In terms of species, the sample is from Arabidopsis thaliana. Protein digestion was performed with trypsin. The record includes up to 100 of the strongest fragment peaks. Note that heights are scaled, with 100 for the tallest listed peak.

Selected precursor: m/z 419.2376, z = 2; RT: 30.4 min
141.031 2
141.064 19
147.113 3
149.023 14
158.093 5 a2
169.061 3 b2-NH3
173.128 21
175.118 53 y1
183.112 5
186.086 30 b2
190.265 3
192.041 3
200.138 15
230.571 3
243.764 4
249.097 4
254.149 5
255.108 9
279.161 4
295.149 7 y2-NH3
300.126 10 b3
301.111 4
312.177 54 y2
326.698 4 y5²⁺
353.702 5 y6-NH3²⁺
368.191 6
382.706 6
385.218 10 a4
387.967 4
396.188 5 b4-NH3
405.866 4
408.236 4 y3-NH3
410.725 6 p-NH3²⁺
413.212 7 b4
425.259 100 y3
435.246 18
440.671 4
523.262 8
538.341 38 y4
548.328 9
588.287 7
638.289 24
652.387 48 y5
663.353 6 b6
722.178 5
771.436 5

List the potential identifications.
  NANLIHR, 98%